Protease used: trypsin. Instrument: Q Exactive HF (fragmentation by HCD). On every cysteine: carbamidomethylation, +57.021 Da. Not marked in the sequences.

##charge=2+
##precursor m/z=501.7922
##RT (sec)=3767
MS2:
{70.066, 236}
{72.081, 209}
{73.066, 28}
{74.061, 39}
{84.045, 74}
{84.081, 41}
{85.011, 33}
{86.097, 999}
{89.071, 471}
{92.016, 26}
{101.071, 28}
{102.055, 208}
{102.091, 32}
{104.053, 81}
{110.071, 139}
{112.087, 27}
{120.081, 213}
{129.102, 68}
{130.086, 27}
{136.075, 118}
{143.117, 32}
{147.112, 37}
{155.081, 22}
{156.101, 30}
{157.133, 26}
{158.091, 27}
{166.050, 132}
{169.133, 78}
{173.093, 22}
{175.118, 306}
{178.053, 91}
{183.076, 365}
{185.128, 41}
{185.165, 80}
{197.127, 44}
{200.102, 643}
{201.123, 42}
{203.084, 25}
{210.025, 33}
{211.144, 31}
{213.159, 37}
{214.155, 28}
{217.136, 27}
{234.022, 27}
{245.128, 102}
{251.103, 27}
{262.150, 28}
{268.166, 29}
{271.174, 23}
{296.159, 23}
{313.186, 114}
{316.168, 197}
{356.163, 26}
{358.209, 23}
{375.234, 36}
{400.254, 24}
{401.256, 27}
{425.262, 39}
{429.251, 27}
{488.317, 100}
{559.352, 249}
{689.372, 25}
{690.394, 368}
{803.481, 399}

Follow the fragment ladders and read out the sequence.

The 2+ precursor ion, m/z 501.7922, has neutral mass 1001.570 Da.

y ladder, starting at 19.018 for water plus a proton, read from the C-terminus:
y1 175.118: +156.100 = R
y2 262.150: +87.032 = S
y3 375.234: +113.084 = L/I
y4 488.317: +113.083 = L/I
y5 559.352: +71.035 = A
y6 690.394: +131.042 = M
y7 803.481: +113.087 = L/I
The last y ion falls 199.10 short of MH+, which corresponds to a gap that fits A + Q (order open)

b series, read from the N-terminus, starting from a proton (1.007):
b2 200.102: +199.095 = a gap that fits A + Q (order open)
b3 313.186: +113.084 = L/I

These singly charged ions give only part of the sequence: (199.095 Da)LMALLSR. Each L may be isoleucine.

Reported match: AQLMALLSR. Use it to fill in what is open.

The gap of 199.095 is AQ, calculated 199.096.
Peptide mass: 1001.569 Da (calculated).

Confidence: very strong, 99%
Annotated peaks: 175.118 = y1, 262.150 = y2, 375.234 = y3, 488.317 = y4, 559.352 = y5, 690.394 = y6, 803.481 = y7, 200.102 = b2, 313.186 = b3, 158.091 = y1-NH3, 358.209 = y3-NH3, 271.174 = y5-H2O²⁺, 183.076 = b2-NH3, 296.159 = b3-NH3, 157.133 = AL-CO internal, 185.128 = AL internal, 201.123 = LS internal, 203.084 = MA internal, 316.168 = LMA internal, 429.251 = LMAL internal, 84.045 = imm. Q-NH3, 86.097 = imm. L/I, 101.071 = imm. Q, 104.053 = imm. M, 112.087 = imm. R-NH3